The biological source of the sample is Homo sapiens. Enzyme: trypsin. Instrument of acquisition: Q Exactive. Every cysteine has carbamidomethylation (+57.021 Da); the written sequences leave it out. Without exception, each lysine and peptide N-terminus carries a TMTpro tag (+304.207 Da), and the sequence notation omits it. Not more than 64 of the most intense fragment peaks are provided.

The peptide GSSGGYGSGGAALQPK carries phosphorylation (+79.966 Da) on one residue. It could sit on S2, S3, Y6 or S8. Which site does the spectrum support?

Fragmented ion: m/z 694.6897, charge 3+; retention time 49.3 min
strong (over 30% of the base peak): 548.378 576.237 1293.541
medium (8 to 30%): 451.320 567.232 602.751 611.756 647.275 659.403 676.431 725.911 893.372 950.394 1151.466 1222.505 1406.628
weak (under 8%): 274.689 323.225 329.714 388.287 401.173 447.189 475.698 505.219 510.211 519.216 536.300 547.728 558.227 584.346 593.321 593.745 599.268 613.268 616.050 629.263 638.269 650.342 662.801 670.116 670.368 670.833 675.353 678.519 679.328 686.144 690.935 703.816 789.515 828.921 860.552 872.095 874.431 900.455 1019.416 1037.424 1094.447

Y6 bears the modification, and the peptide is GSSGGY(ph)GSGGAALQPK. Putting the modification on Y6 matches b6 at 893.372 and b7 at 950.394; putting it on S8 does not. Judged by b3 at 536.300, b4 at 593.321 and b5 at 650.342, the fit is to Y6 and not to S3. With the modification on Y6 there is a fit to b3 at 536.300, b4 at 593.321 and b5 at 650.342; with it on S2 there is not.

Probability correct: 99%
What each peak is:
y2(2+): 274.689
y1: 451.320
b3: 536.300
y2: 548.378
b4: 593.321
b5: 650.342
y3-NH3: 659.403
y3: 676.431
y4: 789.515
y5: 860.552
b6: 893.372
b7: 950.394
b8-H2O: 1019.416
b8: 1037.424
b9: 1094.447
b10: 1151.466
b11: 1222.505
b12: 1293.541
b13: 1406.628